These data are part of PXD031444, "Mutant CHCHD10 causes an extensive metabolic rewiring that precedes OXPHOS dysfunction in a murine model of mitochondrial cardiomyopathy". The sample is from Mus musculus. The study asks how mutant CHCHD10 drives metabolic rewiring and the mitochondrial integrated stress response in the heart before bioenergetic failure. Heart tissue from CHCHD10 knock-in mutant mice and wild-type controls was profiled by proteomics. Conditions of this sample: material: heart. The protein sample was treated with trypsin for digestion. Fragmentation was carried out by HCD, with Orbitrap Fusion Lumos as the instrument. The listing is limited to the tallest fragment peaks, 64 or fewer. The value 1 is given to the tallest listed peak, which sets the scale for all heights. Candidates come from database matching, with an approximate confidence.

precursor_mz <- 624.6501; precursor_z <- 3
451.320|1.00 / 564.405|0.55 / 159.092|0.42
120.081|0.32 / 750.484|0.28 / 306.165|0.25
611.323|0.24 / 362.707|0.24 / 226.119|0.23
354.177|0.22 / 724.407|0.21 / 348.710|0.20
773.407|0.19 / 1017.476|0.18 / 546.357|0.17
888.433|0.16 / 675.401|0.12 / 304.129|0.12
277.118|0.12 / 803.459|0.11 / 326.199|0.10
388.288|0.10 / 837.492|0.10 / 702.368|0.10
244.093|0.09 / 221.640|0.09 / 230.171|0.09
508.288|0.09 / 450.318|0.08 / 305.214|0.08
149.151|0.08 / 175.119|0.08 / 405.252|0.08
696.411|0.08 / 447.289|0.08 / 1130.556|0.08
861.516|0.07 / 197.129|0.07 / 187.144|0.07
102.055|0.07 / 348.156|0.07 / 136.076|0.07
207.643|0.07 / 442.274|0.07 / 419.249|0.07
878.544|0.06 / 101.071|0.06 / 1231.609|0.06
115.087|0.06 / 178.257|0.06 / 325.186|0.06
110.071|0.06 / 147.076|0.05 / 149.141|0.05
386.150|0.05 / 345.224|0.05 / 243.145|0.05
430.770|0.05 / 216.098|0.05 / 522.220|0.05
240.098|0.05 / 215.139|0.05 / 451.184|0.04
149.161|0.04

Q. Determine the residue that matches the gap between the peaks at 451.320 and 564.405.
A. The peaks are 113.085 apart, matching leucine or isoleucine (L/I) with residue mass 113.084.

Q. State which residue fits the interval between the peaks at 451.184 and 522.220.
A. The two peaks differ by 71.036; this matches alanine (A), residue mass 71.037.

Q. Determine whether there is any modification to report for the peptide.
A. Modified: yes (carbamidomethylation on C7 and a TMTpro tag on K13).

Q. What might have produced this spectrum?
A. SSFEASC(cam)PQQWIK(tmtpro) (0.99)

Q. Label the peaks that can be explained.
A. 451.320 y1+ | 564.405 y2+ | 750.484 y3+ | 878.544 y4+ | 451.184 b4+ | 522.220 b5+ | 861.516 y4-NH3+ | 304.129 b3-H2O+ | 147.076 a2+ | 348.156 internal FEA | 354.177 internal PQQ | 386.150 internal C(cam)PQ | 101.071 imm. Q | 102.055 imm. E | 120.081 imm. F | 159.092 imm. W | 305.214 intact tag

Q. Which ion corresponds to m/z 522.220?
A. The ion at m/z 522.220 is b5+, corresponding to the first 5 residues (SSFEA), charge 1+.

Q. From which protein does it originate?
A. Cytochrome c oxidase assembly factor 6 homolog (Coa6, Q8BGD8), residues 38 to 50.

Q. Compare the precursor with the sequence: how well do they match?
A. The deviation from the calculated m/z of 624.6476 is +4.1 ppm.

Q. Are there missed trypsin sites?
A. There are none.